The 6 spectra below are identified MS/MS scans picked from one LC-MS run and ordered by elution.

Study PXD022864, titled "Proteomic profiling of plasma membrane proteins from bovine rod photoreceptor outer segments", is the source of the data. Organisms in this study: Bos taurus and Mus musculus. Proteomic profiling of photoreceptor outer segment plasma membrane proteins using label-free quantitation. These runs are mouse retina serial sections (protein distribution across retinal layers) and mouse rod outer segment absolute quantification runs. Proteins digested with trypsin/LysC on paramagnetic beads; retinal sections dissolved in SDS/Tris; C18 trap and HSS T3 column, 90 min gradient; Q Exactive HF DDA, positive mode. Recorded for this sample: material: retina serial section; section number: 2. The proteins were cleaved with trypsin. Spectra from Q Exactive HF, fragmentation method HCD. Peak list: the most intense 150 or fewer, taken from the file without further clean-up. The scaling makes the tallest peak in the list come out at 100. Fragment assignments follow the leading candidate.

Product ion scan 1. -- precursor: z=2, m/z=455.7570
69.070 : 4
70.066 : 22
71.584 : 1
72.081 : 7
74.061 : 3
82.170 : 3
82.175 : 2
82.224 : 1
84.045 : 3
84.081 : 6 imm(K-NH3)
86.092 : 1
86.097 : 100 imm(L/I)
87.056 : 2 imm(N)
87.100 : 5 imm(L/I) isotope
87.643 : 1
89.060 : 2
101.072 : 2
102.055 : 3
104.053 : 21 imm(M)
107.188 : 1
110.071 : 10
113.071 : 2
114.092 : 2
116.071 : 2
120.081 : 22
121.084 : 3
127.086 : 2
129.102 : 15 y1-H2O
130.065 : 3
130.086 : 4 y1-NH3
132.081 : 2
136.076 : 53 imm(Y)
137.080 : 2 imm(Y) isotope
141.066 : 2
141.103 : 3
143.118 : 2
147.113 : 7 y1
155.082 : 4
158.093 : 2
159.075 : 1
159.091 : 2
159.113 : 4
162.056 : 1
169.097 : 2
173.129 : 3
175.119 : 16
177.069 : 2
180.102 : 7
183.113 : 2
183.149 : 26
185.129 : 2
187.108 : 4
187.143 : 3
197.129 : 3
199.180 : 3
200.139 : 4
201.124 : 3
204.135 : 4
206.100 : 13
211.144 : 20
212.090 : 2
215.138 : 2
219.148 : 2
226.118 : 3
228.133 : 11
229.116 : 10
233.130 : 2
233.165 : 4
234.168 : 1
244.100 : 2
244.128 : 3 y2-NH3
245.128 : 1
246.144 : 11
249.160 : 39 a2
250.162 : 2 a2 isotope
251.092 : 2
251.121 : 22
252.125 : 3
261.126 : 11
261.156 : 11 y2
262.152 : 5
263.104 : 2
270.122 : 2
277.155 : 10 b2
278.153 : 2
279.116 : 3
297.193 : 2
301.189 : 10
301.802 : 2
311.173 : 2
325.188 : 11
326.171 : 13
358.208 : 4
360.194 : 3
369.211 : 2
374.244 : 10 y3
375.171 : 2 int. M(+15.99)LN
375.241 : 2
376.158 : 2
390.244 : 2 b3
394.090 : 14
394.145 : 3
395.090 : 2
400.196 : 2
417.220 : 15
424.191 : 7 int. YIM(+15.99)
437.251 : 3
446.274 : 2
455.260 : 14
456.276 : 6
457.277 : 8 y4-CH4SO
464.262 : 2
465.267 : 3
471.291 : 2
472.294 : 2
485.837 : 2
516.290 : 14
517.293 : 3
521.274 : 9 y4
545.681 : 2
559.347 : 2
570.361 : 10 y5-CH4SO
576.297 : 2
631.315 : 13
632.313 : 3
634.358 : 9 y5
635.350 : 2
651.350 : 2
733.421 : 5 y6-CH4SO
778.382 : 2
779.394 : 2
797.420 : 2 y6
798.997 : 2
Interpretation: IYIM(+15.99)LNK [90%]
Theoretical neutral mass: 909.4994 Da
Mass error: +0.1 ppm
Matched intensity: 40%
Protein's organism: Mus musculus
Precursor neutral mass: 909.499 Da
Peptide ends: one end was not made by the enzyme

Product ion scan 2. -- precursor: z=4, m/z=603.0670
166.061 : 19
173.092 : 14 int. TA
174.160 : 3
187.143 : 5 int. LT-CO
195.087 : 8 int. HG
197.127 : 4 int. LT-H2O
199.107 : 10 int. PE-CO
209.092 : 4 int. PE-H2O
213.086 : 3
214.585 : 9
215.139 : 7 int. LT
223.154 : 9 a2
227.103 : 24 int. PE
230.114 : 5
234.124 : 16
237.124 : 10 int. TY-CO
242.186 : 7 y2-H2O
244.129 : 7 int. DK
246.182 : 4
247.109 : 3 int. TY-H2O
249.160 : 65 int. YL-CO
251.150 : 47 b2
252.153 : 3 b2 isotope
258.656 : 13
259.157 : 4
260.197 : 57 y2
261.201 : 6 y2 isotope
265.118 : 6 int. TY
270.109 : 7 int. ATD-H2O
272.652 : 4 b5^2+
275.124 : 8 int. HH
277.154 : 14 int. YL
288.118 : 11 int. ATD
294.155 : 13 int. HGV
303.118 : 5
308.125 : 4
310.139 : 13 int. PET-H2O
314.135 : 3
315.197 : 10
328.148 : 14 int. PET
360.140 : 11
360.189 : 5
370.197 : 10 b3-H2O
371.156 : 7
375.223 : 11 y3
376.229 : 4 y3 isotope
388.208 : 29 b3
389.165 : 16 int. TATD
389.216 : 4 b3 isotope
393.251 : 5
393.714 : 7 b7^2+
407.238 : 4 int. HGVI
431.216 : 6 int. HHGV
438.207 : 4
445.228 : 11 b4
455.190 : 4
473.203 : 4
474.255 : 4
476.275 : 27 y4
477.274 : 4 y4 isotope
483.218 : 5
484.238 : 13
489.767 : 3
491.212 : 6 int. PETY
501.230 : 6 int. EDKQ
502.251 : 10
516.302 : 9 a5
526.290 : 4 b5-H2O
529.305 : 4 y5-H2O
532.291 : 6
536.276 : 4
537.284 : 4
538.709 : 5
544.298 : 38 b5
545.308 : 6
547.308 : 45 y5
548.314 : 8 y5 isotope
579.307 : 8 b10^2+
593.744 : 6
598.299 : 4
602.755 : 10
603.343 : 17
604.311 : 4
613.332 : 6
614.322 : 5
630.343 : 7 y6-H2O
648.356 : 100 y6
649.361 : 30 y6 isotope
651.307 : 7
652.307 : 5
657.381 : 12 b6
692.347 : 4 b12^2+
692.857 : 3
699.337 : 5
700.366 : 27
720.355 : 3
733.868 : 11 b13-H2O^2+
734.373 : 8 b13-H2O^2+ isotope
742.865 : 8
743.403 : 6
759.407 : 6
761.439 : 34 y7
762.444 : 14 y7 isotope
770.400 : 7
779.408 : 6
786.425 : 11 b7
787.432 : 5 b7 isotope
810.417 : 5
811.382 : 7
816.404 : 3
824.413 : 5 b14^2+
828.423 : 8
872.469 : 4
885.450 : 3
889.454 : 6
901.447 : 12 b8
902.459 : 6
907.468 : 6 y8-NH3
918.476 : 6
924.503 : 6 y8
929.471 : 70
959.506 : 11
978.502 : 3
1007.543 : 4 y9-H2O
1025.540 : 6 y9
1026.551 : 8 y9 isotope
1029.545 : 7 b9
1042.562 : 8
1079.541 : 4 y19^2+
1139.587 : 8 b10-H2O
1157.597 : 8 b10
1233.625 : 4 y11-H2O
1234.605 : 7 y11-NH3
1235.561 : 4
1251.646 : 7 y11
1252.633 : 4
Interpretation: IHHGVIEDKQPETYLTATDLK isolated at M+1 [99%]
Theoretical neutral mass: 2407.2383 Da
Matched intensity: 67%
Protein's organism: Mus musculus
Precursor neutral mass: 2408.239 Da (M+1 peak)

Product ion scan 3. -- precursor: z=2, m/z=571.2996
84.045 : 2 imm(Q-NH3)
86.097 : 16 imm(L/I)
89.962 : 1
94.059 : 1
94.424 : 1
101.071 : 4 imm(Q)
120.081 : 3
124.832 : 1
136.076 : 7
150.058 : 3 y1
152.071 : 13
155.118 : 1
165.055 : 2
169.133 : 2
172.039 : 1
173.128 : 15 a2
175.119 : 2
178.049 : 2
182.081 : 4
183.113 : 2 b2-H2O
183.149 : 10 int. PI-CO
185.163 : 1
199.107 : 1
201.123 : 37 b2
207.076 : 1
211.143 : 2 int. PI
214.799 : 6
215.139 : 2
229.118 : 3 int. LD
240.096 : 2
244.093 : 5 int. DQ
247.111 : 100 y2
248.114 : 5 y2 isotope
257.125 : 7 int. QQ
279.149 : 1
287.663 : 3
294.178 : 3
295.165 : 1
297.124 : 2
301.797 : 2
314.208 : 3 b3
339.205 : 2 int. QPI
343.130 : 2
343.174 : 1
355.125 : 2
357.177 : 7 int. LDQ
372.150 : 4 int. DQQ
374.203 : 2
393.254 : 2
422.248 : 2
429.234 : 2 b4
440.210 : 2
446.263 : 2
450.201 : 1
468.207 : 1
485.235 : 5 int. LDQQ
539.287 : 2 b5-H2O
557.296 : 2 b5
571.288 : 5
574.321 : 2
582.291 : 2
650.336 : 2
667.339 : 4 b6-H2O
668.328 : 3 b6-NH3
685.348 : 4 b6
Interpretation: TVLDQQPIPM [99%]
Theoretical neutral mass: 1140.5849 Da
Mass error: -0.2 ppm
Matched intensity: 72%
Precursor neutral mass: 1140.585 Da
Peptide ends: one end was not made by the enzyme

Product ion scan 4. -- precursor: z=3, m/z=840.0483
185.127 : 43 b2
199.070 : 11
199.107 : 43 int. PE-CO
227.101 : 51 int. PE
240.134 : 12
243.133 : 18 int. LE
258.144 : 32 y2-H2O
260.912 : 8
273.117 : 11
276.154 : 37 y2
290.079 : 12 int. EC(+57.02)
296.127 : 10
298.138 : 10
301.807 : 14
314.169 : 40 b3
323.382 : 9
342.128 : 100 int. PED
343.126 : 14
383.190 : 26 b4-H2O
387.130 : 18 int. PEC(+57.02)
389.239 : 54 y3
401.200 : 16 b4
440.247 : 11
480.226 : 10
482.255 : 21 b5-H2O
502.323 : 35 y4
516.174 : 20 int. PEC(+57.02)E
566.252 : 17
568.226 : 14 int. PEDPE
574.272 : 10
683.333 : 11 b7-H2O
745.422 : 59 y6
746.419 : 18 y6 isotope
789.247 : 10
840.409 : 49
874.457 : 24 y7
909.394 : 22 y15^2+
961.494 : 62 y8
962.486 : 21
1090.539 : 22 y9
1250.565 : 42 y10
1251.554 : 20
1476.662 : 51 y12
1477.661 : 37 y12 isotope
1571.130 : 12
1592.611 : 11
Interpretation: ALESVSNPEDPEC(+57.02)ESEGWLLEK [99%]
Theoretical neutral mass: 2517.1217 Da
Mass error: +0.5 ppm
Matched intensity: 77%
Protein's organism: Mus musculus
Precursor neutral mass: 2517.123 Da
Peptide ends: one end was not made by the enzyme

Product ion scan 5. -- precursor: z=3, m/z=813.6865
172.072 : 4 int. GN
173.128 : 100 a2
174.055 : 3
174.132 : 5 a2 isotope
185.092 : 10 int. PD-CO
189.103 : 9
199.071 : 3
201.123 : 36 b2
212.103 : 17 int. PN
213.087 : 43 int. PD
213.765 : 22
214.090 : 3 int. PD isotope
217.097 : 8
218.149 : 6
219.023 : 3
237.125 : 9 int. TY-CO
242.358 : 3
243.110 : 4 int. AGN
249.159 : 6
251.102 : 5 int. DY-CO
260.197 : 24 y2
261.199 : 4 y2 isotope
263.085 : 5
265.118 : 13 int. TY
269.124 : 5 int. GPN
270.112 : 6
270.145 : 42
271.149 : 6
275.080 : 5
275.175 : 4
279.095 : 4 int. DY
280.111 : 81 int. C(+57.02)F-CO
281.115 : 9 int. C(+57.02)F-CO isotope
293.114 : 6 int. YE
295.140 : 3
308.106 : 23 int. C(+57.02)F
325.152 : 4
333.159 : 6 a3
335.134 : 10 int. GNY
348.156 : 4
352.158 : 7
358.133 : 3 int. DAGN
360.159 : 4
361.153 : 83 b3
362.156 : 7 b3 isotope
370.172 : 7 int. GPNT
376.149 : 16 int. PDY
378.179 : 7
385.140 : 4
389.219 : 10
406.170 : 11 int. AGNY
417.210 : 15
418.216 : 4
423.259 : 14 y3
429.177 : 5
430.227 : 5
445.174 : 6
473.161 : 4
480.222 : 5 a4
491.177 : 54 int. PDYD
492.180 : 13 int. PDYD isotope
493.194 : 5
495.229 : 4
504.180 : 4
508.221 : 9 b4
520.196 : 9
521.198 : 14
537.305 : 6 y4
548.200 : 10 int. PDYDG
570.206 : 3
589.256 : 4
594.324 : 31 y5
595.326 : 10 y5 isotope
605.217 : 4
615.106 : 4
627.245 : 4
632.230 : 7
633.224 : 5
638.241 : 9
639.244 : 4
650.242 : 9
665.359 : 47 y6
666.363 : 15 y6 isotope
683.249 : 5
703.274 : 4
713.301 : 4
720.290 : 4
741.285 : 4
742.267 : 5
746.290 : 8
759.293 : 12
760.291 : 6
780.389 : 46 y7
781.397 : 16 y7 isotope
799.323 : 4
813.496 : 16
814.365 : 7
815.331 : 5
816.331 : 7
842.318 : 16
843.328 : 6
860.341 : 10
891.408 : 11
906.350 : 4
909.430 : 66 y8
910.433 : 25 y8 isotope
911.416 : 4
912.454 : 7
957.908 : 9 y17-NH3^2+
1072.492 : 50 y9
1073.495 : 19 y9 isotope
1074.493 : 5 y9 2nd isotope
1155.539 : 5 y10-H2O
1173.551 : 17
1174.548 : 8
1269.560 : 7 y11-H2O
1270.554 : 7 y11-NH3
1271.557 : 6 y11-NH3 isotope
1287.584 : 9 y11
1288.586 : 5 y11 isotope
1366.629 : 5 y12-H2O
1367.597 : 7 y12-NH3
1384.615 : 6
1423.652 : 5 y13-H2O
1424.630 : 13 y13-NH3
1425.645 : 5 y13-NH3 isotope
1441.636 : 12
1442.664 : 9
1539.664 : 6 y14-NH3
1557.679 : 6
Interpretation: SIC(+57.02)FPDYDGPNTYEDAGNYIK [99%]
Theoretical neutral mass: 2438.0373 Da
Mass error: +0.2 ppm
Matched intensity: 68%
Protein's organism: Mus musculus
Precursor neutral mass: 2438.038 Da
Peptide ends: one end was not made by the enzyme

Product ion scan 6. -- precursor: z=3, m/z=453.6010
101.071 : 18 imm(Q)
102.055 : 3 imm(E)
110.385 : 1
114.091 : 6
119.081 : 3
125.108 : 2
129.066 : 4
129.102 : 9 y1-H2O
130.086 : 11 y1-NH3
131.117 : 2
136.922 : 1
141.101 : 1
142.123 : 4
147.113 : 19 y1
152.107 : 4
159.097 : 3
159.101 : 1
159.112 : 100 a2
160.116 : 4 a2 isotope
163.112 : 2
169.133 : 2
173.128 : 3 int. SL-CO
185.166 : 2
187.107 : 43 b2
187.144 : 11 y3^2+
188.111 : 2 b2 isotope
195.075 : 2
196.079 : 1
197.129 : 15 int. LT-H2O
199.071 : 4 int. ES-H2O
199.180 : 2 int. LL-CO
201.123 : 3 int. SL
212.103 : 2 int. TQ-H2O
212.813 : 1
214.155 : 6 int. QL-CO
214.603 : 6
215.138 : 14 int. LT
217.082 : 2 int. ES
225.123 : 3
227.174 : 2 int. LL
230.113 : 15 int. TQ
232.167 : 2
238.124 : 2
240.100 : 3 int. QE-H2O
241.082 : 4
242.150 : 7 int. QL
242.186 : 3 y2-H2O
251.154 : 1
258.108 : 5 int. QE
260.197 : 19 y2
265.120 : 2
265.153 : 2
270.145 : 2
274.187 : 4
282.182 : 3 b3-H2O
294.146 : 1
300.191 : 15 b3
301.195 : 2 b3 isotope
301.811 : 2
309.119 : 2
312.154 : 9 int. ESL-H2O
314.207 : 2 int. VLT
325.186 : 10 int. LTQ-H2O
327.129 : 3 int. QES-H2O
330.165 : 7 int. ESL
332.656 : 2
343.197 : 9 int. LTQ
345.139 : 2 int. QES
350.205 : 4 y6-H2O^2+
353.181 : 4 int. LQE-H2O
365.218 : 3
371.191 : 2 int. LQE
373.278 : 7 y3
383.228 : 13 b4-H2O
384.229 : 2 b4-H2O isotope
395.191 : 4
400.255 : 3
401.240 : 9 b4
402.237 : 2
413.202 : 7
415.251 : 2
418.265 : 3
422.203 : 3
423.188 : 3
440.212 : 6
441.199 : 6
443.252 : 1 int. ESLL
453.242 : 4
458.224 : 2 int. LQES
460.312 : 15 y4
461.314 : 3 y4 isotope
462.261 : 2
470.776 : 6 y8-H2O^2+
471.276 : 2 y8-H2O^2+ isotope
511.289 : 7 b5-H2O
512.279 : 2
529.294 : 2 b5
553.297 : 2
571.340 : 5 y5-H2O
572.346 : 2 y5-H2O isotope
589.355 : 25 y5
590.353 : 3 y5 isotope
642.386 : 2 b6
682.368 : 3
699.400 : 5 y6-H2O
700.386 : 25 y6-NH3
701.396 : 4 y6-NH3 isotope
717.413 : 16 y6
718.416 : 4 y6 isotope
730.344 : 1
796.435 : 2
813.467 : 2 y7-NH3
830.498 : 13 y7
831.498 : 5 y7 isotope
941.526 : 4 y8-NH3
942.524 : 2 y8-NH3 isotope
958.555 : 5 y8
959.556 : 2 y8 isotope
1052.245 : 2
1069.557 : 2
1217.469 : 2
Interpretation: SVLTQLQESLLK [99%]
Theoretical neutral mass: 1357.7817 Da
Mass error: -0.4 ppm
Matched intensity: 80%
Protein's organism: Mus musculus
Precursor neutral mass: 1357.781 Da
Peptide ends: one end was not made by the enzyme